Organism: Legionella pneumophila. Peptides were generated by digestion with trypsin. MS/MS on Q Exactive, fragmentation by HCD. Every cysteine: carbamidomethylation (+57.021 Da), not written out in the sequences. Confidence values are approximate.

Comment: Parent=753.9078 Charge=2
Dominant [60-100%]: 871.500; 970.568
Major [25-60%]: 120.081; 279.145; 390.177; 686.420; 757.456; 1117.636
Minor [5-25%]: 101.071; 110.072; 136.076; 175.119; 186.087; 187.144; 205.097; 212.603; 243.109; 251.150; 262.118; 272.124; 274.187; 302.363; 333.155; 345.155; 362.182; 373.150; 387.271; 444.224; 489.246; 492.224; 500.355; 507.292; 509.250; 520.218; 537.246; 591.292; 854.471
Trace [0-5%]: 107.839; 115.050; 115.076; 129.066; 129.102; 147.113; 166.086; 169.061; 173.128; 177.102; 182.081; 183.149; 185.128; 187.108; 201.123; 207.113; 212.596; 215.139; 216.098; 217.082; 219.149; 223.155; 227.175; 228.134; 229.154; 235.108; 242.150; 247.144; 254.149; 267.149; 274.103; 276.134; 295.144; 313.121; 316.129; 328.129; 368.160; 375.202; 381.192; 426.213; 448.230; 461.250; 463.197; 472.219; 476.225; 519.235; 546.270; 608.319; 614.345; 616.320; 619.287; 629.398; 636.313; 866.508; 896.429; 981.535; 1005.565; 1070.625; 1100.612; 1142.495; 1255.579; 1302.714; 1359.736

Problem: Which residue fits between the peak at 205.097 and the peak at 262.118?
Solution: Observed difference: 57.021. Matching residue: glycine (G). Residue mass: 57.021.

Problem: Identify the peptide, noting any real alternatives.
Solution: FGGQFVNAGEIIVR (confidence 99%)

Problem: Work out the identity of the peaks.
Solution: {"871.500": "y8", "970.568": "y9", "1117.636": "y10", "686.420": "y6", "120.081": "immonium F", "757.456": "y7", "390.177": "b4", "205.097": "b2", "175.119": "y1", "243.109": "internal GGQ", "186.087": "internal GQ", "500.355": "y4", "537.246": "b5", "101.071": "immonium Q", "262.118": "b3", "387.271": "y3", "362.182": "a4", "274.187": "y2", "509.250": "a5", "373.150": "b4-NH3", "333.155": "internal GQF", "854.471": "y8-NH3", "489.246": "internal QFVN", "520.218": "b5-NH3", "629.398": "y5", "219.149": "internal FV-CO", "177.102": "a2", "608.319": "a6", "247.144": "internal FV", "614.345": "y11-H2O++", "636.313": "b6", "276.134": "internal QF", "227.175": "internal II", "619.287": "b6-NH3", "1359.736": "y13", "129.066": "internal AG", "115.050": "internal GG", "1302.714": "y12", "1100.612": "y10-NH3", "519.235": "b5-H2O", "375.202": "internal QFV"}

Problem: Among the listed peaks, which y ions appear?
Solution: y1, y2, y3, y4, y5, y6, y7, y8, y9, y10, y12 and y13.

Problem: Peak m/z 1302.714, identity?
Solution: The peak at m/z 1302.714 is y12: the last 12 residues (GQFVNAGEIIVR), charge 1+.

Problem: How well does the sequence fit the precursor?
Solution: Theoretical m/z 753.9068; mass error +1.3 ppm.